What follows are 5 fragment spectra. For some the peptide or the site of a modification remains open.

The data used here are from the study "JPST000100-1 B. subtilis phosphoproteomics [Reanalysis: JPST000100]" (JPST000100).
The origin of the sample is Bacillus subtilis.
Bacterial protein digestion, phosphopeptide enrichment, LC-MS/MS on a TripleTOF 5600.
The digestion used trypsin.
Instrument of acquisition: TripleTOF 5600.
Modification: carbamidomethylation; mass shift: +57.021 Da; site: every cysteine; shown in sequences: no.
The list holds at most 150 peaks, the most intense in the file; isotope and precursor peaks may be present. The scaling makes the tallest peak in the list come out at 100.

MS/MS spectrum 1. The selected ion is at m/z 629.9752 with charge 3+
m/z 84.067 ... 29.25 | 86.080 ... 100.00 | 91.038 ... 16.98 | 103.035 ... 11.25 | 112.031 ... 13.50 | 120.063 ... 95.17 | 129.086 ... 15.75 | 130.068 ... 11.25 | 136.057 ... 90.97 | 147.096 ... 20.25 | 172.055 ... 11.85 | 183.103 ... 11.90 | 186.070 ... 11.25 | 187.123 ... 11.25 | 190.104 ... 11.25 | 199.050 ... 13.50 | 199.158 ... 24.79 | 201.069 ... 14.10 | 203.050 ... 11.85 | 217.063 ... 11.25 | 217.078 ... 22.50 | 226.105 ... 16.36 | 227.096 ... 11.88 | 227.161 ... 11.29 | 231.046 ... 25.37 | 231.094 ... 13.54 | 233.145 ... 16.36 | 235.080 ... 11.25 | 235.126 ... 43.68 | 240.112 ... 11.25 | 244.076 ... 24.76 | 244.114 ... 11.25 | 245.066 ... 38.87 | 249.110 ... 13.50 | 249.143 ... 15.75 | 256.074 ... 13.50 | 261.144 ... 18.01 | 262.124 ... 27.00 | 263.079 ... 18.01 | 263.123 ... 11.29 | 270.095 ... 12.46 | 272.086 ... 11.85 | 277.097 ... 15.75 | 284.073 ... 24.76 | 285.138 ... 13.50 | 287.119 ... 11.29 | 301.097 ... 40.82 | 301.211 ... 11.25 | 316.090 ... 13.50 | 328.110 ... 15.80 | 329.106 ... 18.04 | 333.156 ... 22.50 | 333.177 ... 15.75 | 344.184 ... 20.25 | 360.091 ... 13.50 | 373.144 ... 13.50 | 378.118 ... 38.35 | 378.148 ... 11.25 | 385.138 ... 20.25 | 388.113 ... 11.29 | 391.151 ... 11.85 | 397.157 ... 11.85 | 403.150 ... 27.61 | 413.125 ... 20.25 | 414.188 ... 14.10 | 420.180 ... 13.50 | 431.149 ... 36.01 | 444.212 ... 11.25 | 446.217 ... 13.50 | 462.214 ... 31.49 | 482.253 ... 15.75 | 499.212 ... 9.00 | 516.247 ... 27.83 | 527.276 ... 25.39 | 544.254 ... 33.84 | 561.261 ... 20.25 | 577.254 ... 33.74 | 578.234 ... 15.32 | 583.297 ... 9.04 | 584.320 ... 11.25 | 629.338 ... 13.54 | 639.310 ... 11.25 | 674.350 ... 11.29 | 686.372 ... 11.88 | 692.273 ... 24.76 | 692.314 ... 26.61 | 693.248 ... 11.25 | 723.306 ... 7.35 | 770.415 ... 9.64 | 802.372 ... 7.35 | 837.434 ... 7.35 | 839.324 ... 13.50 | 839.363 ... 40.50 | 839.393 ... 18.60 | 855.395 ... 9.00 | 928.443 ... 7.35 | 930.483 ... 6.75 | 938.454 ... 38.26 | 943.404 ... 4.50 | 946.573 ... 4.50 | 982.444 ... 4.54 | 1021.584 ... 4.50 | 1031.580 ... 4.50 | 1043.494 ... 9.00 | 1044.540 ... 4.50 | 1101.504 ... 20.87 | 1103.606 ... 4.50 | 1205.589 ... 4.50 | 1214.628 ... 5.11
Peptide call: IIGNEFIYVFDDEADK
Assignment confidence: 0.90
Lower-ranked matches: nothing close
Bond coverage: 7 of 15
Peak labels: y3 (333.177), y7²⁺ (420.180), y4-H2O (444.212), y4 (462.214), b5 (527.276), y5 (577.254), b6 (674.350), y6 (692.273), b7-NH3 (770.415)

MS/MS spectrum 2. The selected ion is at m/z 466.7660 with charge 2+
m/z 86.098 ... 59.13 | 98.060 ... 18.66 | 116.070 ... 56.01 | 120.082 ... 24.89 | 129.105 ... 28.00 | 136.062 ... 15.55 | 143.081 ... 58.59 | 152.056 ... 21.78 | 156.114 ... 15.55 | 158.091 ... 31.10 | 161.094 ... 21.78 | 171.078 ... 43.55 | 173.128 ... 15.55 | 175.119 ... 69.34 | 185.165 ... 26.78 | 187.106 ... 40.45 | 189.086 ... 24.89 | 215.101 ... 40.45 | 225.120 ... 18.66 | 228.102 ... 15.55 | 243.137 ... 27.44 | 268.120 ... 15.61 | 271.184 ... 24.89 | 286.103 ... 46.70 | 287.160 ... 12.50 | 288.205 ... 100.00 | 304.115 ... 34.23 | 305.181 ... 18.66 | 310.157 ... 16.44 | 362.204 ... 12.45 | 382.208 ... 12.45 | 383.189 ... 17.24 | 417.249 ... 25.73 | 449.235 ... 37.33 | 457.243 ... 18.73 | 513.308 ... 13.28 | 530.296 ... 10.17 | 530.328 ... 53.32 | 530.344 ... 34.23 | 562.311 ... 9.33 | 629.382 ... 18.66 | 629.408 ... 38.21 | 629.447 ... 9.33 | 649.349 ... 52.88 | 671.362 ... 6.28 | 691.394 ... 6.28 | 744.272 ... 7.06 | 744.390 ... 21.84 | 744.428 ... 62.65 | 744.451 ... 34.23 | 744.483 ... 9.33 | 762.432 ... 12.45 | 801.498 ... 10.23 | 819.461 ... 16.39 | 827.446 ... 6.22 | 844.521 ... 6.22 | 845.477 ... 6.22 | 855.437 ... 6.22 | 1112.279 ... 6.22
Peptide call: STDVLEIR
Assignment confidence: 0.99
Lower-ranked matches: nothing close
Bond coverage: 7 of 7
Peak labels: Imm-L/I (86.098), y1-NH3 (158.091), a2 (161.094), b2-H2O (171.078), y1 (175.119), b2 (189.086), internal-LE (243.137), b3-H2O (286.103), y2 (288.205), b3 (304.115), y3 (417.249), y4-NH3 (513.308), y4 (530.328), y5 (629.408), y6 (744.428), y7 (845.477)

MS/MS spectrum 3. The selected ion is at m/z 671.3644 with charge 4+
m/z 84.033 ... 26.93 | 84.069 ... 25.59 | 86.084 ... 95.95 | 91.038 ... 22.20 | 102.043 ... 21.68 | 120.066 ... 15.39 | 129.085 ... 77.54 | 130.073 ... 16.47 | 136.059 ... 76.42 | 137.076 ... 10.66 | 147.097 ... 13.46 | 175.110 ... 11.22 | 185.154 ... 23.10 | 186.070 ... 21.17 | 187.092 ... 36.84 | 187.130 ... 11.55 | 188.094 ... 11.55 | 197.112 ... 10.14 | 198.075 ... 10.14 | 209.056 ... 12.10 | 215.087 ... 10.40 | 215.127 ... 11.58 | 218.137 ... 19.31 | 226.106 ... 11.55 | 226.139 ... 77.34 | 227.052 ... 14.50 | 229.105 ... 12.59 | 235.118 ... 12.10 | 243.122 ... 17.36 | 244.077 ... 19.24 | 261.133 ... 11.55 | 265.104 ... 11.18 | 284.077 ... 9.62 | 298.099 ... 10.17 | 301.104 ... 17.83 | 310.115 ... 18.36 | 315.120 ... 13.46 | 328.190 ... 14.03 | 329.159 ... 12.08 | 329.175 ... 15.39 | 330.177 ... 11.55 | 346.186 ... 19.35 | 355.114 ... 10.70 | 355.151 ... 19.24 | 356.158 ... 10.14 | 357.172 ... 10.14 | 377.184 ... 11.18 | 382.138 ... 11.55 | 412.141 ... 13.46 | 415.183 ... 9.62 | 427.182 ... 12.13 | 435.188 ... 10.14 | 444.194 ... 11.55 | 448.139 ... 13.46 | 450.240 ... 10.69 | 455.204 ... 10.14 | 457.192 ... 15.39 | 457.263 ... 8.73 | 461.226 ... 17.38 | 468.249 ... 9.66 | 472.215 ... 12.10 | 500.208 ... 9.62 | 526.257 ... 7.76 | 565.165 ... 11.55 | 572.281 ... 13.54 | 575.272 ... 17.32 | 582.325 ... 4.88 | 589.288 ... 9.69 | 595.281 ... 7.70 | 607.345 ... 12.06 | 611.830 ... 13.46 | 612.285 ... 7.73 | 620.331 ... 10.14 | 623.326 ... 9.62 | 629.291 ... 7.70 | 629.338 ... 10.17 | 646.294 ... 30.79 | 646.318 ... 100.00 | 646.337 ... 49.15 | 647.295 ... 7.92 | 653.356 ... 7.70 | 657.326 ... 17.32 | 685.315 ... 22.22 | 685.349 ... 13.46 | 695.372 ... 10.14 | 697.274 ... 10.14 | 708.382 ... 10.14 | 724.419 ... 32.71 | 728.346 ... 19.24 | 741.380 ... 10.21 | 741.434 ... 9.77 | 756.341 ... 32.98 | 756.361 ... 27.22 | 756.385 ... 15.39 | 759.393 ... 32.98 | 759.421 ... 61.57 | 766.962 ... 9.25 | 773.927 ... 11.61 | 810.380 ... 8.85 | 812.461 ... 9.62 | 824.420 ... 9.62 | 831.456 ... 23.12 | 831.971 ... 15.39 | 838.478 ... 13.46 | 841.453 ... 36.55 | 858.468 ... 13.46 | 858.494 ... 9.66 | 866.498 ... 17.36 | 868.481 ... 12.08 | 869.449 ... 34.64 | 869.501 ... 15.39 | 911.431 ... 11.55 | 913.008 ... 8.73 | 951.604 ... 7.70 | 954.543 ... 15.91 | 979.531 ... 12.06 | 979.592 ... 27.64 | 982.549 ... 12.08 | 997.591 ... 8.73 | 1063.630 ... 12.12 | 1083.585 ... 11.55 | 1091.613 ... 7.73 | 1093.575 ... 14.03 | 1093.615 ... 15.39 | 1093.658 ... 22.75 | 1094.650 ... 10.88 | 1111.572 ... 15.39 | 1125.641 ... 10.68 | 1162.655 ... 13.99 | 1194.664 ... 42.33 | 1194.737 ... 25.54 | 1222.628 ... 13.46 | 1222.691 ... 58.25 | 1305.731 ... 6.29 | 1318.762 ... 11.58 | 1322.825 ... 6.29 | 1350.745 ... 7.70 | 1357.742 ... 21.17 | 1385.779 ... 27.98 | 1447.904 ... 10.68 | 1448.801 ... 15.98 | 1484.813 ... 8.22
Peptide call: DVPKPQEIREILNEYVIGQDQAK
Assignment confidence: 0.60
Lower-ranked matches: another sequence or form - 0.40
Peak labels: y3-NH3 (329.175), y4 (461.226), y5 (589.288), y6-NH3 (629.291), y6 (646.318), b11²⁺ (653.356), y7-H2O (741.380), y7 (759.393), b14²⁺ (831.456), y8-NH3 (841.453), y8 (858.468), b19²⁺ (1111.572), b11 (1305.731)

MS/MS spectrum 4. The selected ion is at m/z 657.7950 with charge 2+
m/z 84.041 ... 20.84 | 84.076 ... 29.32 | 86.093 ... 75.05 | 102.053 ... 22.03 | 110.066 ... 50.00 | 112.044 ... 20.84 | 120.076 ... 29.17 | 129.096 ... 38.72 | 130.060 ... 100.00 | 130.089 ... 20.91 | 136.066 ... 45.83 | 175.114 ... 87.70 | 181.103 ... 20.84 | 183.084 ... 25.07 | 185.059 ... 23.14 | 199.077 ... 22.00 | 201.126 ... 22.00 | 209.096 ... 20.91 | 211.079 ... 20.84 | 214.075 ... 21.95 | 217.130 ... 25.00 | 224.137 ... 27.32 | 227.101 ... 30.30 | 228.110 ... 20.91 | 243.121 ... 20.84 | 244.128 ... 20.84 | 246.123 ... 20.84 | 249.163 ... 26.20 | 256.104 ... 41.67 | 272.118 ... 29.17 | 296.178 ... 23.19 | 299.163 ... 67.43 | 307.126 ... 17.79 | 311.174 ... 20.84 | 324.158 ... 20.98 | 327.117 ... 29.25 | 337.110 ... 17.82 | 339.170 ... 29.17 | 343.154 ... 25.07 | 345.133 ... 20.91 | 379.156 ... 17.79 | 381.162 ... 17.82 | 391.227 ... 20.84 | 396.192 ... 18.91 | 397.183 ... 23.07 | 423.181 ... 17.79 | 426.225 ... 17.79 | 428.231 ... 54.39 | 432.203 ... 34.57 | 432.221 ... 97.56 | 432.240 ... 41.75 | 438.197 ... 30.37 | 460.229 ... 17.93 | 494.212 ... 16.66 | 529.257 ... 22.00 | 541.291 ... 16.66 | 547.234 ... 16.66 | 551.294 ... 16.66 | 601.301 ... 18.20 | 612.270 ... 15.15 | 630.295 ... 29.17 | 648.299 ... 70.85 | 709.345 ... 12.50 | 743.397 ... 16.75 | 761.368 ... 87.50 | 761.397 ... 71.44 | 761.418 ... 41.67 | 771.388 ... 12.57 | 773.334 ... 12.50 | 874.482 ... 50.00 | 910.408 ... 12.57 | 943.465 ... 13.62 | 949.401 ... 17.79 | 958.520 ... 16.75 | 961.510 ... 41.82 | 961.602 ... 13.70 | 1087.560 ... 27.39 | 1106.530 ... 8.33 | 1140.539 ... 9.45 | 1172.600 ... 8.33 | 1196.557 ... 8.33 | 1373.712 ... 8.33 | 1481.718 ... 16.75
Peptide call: S(ph)WSILTDGAER
Assignment confidence: 0.90
Lower-ranked matches: nothing close
Bond coverage: 4 of 10
Peak labels: b2-H3PO4 (256.104), y4 (432.221), y6-H2O (630.295), y6 (648.299), y7 (761.368), y9 (961.510)

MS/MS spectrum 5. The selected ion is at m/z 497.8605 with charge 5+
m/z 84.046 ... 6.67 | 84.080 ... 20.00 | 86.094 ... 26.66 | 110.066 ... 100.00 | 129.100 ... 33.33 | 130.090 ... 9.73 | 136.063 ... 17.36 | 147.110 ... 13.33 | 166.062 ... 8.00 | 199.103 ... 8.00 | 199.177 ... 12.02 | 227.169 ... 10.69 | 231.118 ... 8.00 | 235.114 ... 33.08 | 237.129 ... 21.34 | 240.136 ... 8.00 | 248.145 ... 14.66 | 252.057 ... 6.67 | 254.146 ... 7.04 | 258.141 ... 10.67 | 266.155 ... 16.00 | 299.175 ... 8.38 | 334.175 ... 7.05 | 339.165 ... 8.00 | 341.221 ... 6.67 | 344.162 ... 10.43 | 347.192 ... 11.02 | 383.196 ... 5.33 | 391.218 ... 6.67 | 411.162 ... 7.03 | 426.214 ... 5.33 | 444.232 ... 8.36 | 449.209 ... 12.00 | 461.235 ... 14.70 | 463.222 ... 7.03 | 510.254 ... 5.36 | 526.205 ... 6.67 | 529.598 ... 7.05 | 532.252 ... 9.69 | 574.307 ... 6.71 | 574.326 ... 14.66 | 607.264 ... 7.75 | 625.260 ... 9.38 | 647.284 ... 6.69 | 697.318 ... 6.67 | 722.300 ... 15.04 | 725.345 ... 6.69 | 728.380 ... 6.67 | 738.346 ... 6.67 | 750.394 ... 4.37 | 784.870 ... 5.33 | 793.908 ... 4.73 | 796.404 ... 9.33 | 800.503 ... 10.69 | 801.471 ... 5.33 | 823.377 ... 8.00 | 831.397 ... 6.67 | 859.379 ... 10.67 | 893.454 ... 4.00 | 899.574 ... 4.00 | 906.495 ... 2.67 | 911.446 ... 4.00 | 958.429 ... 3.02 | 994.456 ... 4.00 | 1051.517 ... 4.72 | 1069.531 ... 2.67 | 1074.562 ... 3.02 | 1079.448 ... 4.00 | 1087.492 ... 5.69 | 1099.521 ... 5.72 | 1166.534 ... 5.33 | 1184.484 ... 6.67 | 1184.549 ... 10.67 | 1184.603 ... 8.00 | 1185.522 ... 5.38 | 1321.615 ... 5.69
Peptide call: HKPTYTPHVDTGDHVIIINAEK
Assignment confidence: 0.90
Lower-ranked matches: nothing close
Bond coverage: 8 of 21
Peak labels: Imm-E-H2O (84.046), Imm-K-NH3 (84.080), Imm-L/I (86.094), y1 (147.110), y4²⁺ (231.118), y2-H2O (258.141), y3 (347.192), y4 (461.235), y5 (574.326), b13²⁺ (725.345), b6 (728.380), b14-H2O²⁺ (784.870), y7 (800.503), y8 (899.574)